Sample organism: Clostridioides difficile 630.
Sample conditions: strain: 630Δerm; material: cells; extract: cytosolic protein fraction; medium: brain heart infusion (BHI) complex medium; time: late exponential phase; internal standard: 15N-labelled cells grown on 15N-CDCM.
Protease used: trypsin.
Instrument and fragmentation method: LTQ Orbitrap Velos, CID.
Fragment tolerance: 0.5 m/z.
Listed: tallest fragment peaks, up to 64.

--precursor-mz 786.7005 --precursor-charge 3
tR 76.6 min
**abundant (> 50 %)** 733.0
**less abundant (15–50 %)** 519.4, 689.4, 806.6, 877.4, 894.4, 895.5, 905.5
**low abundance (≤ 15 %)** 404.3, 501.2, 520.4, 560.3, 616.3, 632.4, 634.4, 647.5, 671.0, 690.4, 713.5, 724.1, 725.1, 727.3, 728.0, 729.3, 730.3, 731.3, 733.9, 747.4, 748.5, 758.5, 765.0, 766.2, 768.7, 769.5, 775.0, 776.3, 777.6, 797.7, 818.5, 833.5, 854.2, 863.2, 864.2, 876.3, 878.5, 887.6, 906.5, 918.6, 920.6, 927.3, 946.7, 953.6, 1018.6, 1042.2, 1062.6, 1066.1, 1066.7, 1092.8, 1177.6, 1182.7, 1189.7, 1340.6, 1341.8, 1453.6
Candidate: ENFDQLFPADYISEGIDQTR, probability 99%
Modifications: none; Calculated mass: 2357.0812 Da; Mass error: -0.6 ppm; Share of listed intensity explained: 76%; Backbone bonds with an ion: 14 of 19; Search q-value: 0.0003; Protein: Isoleucine--tRNA ligase (ileS, Q182V2); Protein's organism: Clostridioides difficile; Residues the ladder does not order: E1-Q5, P8-A9
Fragment ions: y3 (404.3) | y4 (519.4) | y4 isotope (520.4) | b5-H2O (616.3) | y5 (632.4) | b5 (634.4) | b11(2+) (671.0) | y6 (689.4) | y6 isotope (690.4) | y13-H2O(2+) (724.1) | b6-H2O (729.3) | y13(2+) (733.0) | b6 (747.4) | b6 isotope (748.5) | y14(2+) (806.6) | y7 (818.5) | y15(2+) (863.2) | b7-NH3 (877.4) | b7-NH3 isotope (878.5) | b7 (894.4) | b7 isotope (895.5) | y8 (905.5) | y8 isotope (906.5) | b16(2+) (920.6) | y9 (1018.6) | b18(2+) (1042.2) | b9 (1062.6) | b19(2+) (1092.8) | b10 (1177.6) | b11 (1340.6) | b11 isotope (1341.8) | b12 (1453.6)